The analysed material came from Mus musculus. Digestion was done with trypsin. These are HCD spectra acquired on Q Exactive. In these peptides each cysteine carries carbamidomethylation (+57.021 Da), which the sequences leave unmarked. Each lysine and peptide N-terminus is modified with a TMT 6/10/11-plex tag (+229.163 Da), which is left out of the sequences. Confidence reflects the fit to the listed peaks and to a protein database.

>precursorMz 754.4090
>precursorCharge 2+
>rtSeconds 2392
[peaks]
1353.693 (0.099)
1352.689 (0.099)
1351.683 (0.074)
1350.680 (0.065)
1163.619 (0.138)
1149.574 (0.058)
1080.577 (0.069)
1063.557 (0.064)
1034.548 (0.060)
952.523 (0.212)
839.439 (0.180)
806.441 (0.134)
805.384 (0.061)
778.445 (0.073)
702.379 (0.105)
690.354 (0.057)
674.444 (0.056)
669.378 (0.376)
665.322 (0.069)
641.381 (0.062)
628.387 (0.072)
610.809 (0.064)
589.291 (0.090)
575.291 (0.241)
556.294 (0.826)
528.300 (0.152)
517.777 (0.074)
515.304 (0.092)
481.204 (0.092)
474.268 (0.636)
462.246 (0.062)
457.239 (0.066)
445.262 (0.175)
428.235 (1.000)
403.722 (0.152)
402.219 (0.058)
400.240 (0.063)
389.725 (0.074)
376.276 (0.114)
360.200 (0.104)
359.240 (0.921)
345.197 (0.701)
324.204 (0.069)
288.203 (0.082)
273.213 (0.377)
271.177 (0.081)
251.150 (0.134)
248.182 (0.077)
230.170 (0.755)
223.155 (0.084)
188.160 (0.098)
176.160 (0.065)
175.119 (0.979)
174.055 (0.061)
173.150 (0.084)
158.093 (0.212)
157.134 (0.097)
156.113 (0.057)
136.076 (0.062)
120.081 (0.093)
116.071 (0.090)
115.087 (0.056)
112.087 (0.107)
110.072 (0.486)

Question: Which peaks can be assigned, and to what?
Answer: 175.119 (y1) | 288.203 (y2) | 359.240 (y3) | 474.268 (y4) | 589.291 (y5) | 702.379 (y6) | 839.439 (y7) | 952.523 (y8) | 1080.577 (y9) | 1163.619 (y10) | 345.197 (b1) | 428.235 (b2) | 556.294 (b3) | 669.378 (b4) | 806.441 (b5) | 403.722 (b5²⁺) | 1034.548 (b7) | 517.777 (b7²⁺) | 1149.574 (b8) | 575.291 (b8²⁺) | 610.809 (b9²⁺) | 158.093 (y1-NH3) | 271.177 (y2-NH3) | 457.239 (y4-NH3) | 1063.557 (y9-NH3) | 400.240 (a2) | 528.300 (a3) | 641.381 (a4) | 778.445 (a5) | 223.155 (int. LH-CO) | 251.150 (int. LH) | 462.246 (int. T(-h2o)QLH) | 481.204 (int. HLDD) | 110.072 (imm H) | 112.087 (imm R-NH3) | 230.170 (cleaved tag)

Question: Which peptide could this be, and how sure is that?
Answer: DT(-h2o)QLHLDDALR [good]